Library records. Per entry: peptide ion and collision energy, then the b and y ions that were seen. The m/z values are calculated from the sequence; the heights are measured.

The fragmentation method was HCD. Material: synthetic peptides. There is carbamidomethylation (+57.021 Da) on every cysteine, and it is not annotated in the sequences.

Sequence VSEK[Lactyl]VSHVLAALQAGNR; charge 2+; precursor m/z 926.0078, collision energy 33
175.119(0.165) "y1"
187.108(0.044) "b2"
289.162(0.020) "y2"
316.150(0.033) "b3"
346.183(0.076) "y3"
417.220(0.102) "y4"
516.266(0.348) "b4"
545.279(0.125) "y5"
561.811(0.009) "b10++"
575.328(0.053) "y11++"
597.330(0.036) "b11++"
615.335(0.070) "b5"
618.844(0.049) "y12++"
658.363(0.153) "y6"
668.378(0.026) "y13++"
702.367(0.039) "b6"
729.400(0.289) "y7"
768.436(0.116) "y14++"
800.437(0.472) "y8"
832.958(0.065) "y15++"
839.426(0.242) "b7"
876.474(0.098) "y16++"
913.521(1.000) "y9"
938.494(0.267) "b8"
1012.590(0.625) "y10"
1051.578(0.123) "b9"
1122.615(0.081) "b10"
1149.649(0.423) "y11"
1193.652(0.076) "b11"
1236.681(0.957) "y12"
1306.737(0.027) "b12"
1335.749(0.305) "y13"
1434.795(0.028) "b13"
1505.832(0.010) "b14"
1535.865(0.038) "y14"
1664.908(0.011) "y15"
1676.897(0.012) "b16"

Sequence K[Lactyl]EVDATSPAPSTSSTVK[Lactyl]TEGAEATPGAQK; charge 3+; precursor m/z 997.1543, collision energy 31
147.113(0.084) "y1"
275.171(0.062) "y2"
330.166(0.103) "b2"
346.208(0.028) "y3"
403.230(0.051) "y4"
429.234(0.070) "b3"
500.283(1.000) "y5"
544.261(0.123) "b4"
578.280(0.011) "b11++"
601.330(0.236) "y6"
615.298(0.071) "b5"
672.367(0.102) "y7"
716.346(0.083) "b6"
801.410(0.155) "y8"
803.378(0.085) "b7"
872.447(0.092) "y9"
900.431(0.022) "b8"
929.469(0.212) "y10"
961.471(0.009) "y19++"
966.476(0.005) "b18++"
971.468(0.146) "b9"
1009.997(0.032) "y20++"
1058.511(0.172) "y11"
1059.508(0.042) "b20++"
1068.521(0.003) "b10"
1094.042(0.019) "y22++"
1095.026(0.047) "b21++"
1159.548(0.227) "b22++"
1159.559(0.227) "y12"
1223.601(0.003) "y25++"
1256.600(0.003) "b12"
1359.675(0.093) "y13"
1430.665(0.009) "b14"
1458.743(0.009) "y14"
1531.712(0.009) "b15"
1559.791(0.005) "y15"
1630.781(0.018) "b16"
1733.855(0.003) "y17"
1921.935(0.004) "y19"

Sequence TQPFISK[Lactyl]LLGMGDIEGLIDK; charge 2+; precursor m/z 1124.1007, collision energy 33
147.113(0.241) "y1"
230.114(0.706) "b2"
262.140(0.335) "y2"
327.166(0.086) "b3"
375.224(0.179) "y3"
474.235(0.100) "b4"
488.308(0.068) "y4"
545.329(0.577) "y5"
587.319(0.088) "b5"
674.372(0.356) "y6"
787.456(0.268) "y7"
902.483(0.104) "y8"
959.504(0.411) "y9"
987.551(0.064) "b8"
1090.545(0.251) "y10"
1147.566(1.000) "y11"
1260.650(0.668) "y12"
1373.734(0.416) "y13"
1573.829(0.116) "b14"
1573.851(0.116) "y14"
1660.883(0.232) "y15"

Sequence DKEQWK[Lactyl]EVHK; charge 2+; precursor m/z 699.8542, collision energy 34
147.113(0.365) "y1"
244.129(0.677) "b2"
284.172(1.000) "y2"
373.172(0.578) "b3"
383.240(0.387) "y3"
501.230(0.209) "b4"
512.283(0.394) "y4"
578.293(0.099) "y8++"
626.801(0.146) "b9++"
642.341(0.265) "y9++"
687.310(0.097) "b5"
712.399(0.778) "y5"
887.426(0.120) "b6"
898.478(0.935) "y6"
1016.468(0.165) "b7"
1026.537(0.569) "y7"
1115.537(0.328) "b8"
1155.579(0.767) "y8"
1252.596(0.165) "b9"

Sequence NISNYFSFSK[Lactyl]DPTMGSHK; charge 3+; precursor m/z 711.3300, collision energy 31
147.113(0.346) "y1"
228.134(0.556) "b2"
284.172(0.236) "y2"
315.166(0.096) "b3"
371.204(0.059) "y3"
379.187(0.145) "y7++"
428.225(0.131) "y4"
429.209(0.116) "b4"
536.758(0.048) "y9++"
559.266(0.190) "y5"
592.273(0.111) "b5"
660.313(0.174) "y6"
688.312(0.097) "b11++"
757.366(1.000) "y7"
826.373(0.021) "b7"
852.390(0.027) "y14++"
852.882(0.038) "b14++"
872.393(0.240) "y8"
909.412(0.045) "y15++"
952.928(0.079) "y16++"
1072.509(0.127) "y9"
1159.541(0.107) "y10"
1260.589(0.007) "b10"
1306.610(0.048) "y11"
1393.642(0.072) "y12"
1540.710(0.041) "y13"

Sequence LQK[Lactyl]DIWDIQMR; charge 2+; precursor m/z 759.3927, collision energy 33
175.119(0.370) "y1"
242.150(0.505) "b2"
306.159(0.083) "y2"
434.218(0.210) "y3"
442.266(0.196) "b3"
547.302(0.656) "y4"
557.293(0.139) "b4"
662.329(0.447) "y5"
670.377(0.046) "b5"
848.408(0.889) "y6"
961.492(0.512) "y7"
1076.519(0.895) "y8"
1276.635(1.000) "y9"
1404.694(0.024) "y10"

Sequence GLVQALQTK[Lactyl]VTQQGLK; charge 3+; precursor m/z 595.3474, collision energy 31
147.113(1.000) "y1"
159.113(0.246) "y3++"
171.113(0.835) "b2"
260.197(0.050) "y2"
270.181(0.225) "b3"
287.171(0.191) "y5++"
317.218(0.132) "y3"
337.695(0.089) "y6++"
387.229(0.045) "y7++"
398.240(0.206) "b4"
445.277(0.082) "y4"
469.277(0.208) "b5"
506.295(0.088) "b9++"
537.811(0.054) "y9++"
582.361(0.180) "b6"
670.383(0.144) "b12++"
674.383(0.459) "y6"
693.901(0.053) "y12++"
757.930(0.031) "y13++"
773.452(0.670) "y7"
864.007(0.188) "y15++"
973.568(0.219) "y8"
1074.615(0.168) "y9"
1202.674(0.043) "y10"
1315.758(0.093) "y11"
1386.795(0.009) "y12"

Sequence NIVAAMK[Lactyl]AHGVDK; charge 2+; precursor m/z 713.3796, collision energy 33
147.113(0.354) "y1"
228.134(1.000) "b2"
262.140(0.142) "y2"
327.203(0.503) "b3"
398.240(0.114) "b4"
418.230(0.153) "y4"
469.277(0.073) "b5"
550.282(0.071) "y10++"
555.289(0.399) "y5"
599.816(0.155) "y11++"
600.317(0.094) "b6"
626.326(0.188) "y6"
826.442(0.188) "y7"
957.482(0.288) "y8"
1028.519(0.501) "y9"
1099.556(0.759) "y10"
1198.625(0.618) "y11"

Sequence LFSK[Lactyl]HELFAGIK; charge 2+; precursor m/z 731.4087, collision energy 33
147.113(0.875) "y1"
260.197(0.218) "y2"
261.160(0.477) "b2"
317.218(0.330) "y3"
348.192(0.097) "b3"
388.255(0.279) "y4"
457.758(0.317) "y8++"
535.324(0.263) "y5"
557.816(0.200) "y9++"
601.332(0.499) "y10++"
648.408(0.381) "y6"
674.867(0.355) "y11++"
685.367(0.081) "b5"
777.451(0.556) "y7"
814.409(0.439) "b6"
914.509(1.000) "y8"
927.493(0.244) "b7"
1074.562(0.167) "b8"
1114.625(0.233) "y9"
1145.599(0.100) "b9"
1201.658(0.537) "y10"
1202.620(0.683) "b10"

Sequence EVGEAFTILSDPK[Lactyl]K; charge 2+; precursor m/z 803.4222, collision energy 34
147.113(0.147) "y1"
229.118(0.086) "b2"
286.140(0.066) "b3"
347.229(0.135) "y2"
415.182(0.018) "b4"
444.282(1.000) "y3"
559.309(0.106) "y4"
646.341(0.196) "y5"
689.367(0.030) "y12++"
759.425(0.289) "y6"
872.509(0.154) "y7"
973.556(0.282) "y8"
1120.625(0.204) "y9"
1191.662(0.151) "y10"
1320.705(0.025) "y11"
1377.726(0.126) "y12"

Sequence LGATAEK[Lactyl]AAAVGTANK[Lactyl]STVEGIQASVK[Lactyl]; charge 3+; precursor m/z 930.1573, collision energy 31
110.071(0.005) "y1++"
171.113(0.052) "b2"
219.134(1.000) "y1"
242.150(0.013) "b3"
318.202(0.001) "y2"
343.198(0.031) "b4"
372.200(0.003) "b7++"
414.235(0.010) "b5"
452.243(0.002) "y8++"
595.817(0.002) "y11++"
604.330(0.008) "y5"
607.325(0.029) "b13++"
695.875(0.002) "y12++"
743.393(0.008) "b7"
774.436(0.005) "y7"
788.415(0.037) "y14++"
814.430(0.011) "b8"
867.449(0.023) "y16++"
885.468(0.092) "b9"
903.478(0.020) "y8"
943.497(0.007) "b19++"
952.502(0.007) "y18++"
956.505(0.164) "b10"
1002.547(0.001) "y9"
1023.539(0.002) "y20++"
1103.594(0.003) "y10"
1112.595(0.008) "b12"
1123.597(0.001) "y21++"
1213.642(0.086) "b13"
1309.680(0.002) "y25++"
1398.722(0.003) "b15"
1598.838(0.001) "b16"

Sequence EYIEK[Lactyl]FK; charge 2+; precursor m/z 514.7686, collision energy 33
147.113(0.255) "y1"
293.113(0.115) "b2"
294.181(0.469) "y2"
312.174(0.021) "y4++"
368.716(0.055) "y5++"
450.247(0.032) "y6++"
494.297(0.619) "y3"
623.340(1.000) "y4"
736.424(0.564) "y5"
899.487(0.037) "y6"

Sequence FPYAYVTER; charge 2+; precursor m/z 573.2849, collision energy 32
175.119(0.782) "y1"
245.128(0.602) "b2"
304.162(0.119) "y2"
334.174(0.101) "y5++"
405.209(0.313) "y3"
408.192(0.093) "b3"
451.224(0.089) "y7++"
479.229(0.182) "b4"
499.751(0.135) "y8++"
504.278(0.420) "y4"
642.292(0.179) "b5"
667.341(0.731) "y5"
738.378(1.000) "y6"
842.408(0.009) "b7"
901.441(0.537) "y7"
998.494(0.053) "y8"